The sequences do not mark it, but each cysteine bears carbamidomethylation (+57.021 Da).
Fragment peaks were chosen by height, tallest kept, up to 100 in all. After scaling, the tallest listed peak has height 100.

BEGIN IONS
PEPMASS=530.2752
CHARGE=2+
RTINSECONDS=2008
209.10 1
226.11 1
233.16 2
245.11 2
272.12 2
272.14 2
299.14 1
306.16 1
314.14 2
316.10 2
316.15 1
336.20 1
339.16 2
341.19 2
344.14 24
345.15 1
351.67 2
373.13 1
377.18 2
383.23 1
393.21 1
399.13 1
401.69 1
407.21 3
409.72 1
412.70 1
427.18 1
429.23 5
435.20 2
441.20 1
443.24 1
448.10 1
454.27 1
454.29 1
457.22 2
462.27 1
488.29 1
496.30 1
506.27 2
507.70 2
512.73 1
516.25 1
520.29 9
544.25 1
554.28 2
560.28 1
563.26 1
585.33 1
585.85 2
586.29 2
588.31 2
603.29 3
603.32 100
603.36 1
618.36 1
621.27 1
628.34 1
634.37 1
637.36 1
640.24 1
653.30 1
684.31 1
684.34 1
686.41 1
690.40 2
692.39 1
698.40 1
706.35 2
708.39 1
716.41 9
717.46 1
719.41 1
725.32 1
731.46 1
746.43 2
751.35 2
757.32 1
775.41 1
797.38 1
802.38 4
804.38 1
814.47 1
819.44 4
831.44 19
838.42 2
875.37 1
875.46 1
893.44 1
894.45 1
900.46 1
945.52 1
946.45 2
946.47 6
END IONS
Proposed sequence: LDDLPSRPF (prob. 0.98)
Modified residues: none; Elemental formula: C48H74N12O15; Error: -3.6 ppm; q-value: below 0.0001; Source protein: Helix-turn-helix DNA-binding protein RodZ (rodZ, A0A0H3C4V7); Location: 74-82; Specificity: one end was not made by the enzyme; Order not shown by the fragments: S6-F9
Peaks accounted for: 316.15 (a3), 344.14 (b3), 429.23 (a4), 441.20 (internal-DDLP), 454.27 (internal-LPSR), 457.22 (b4), 506.27 (y4), 554.28 (b5), 586.29 (y5-17), 603.32 (y5), 698.40 (y6-18), 716.41 (y6), 831.44 (y7), 946.47 (y8)

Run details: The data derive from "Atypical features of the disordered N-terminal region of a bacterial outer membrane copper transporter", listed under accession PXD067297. Sample source (organism): Caulobacter vibrioides NA1000. Sample conditions: strain: NA1000; medium: PYE. Digestion was done with trypsin. Instrument: timsTOF Pro.